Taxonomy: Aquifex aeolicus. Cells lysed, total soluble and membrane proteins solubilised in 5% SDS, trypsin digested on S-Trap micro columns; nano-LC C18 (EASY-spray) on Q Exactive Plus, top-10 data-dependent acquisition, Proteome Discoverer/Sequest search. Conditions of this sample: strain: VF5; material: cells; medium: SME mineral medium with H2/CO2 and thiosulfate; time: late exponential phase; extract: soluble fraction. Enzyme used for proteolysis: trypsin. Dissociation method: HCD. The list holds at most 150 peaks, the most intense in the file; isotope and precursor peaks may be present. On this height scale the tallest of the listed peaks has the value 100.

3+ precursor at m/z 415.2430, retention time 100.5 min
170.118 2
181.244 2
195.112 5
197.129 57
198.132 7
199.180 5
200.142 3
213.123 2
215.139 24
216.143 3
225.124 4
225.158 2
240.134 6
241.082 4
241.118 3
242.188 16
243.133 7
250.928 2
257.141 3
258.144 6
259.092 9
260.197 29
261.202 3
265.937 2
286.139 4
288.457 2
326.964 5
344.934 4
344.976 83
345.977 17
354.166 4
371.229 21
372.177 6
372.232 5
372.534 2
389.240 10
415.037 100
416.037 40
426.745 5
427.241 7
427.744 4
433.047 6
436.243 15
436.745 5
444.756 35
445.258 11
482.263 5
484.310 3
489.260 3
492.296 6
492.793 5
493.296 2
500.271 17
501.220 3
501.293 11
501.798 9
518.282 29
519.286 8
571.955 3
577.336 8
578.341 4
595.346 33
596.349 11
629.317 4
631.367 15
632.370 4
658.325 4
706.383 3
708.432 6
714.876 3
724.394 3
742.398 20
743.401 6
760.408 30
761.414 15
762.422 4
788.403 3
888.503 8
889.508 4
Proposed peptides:
* EIIKELEELK	99%
Chemical formula: C56H98N12O19
Calculated monoisotopic mass: 1242.7071 Da
Precursor mass error: +0.0 ppm
Intensity explained: 53%
Neutral mass: 1242.707 Da
Order not shown by the fragments: L9-K10
Marked peaks:
215.139 → a2
216.143 → a2 isotope
225.124 → b2-H2O
240.134 → int KE-H2O
241.082 → int EE-H2O
242.188 → y2-H2O
243.133 → b2
258.144 → int KE
259.092 → int EE
260.197 → y2
261.202 → y2 isotope
354.166 → int ELE-H2O
371.229 → y3-H2O
372.177 → int ELE
372.232 → y9+++
389.240 → y3
436.243 → y7-NH3++
436.745 → y7-NH3++ isotope
444.756 → y7++
445.258 → y7++ isotope
484.310 → b4
492.296 → y8-H2O++
492.793 → y8-H2O++ isotope
493.296 → y8-H2O++ 2nd isotope
500.271 → y4-H2O
501.220 → int ELEE
501.293 → y8++
501.798 → y8++ isotope
518.282 → y4
519.286 → y4 isotope
595.346 → b5-H2O
596.349 → b5-H2O isotope
631.367 → y5
632.370 → y5 isotope
708.432 → b6-H2O
742.398 → y6-H2O
743.401 → y6-H2O isotope
760.408 → y6
761.414 → y6 isotope
762.422 → y6 2nd isotope
888.503 → y7
889.508 → y7 isotope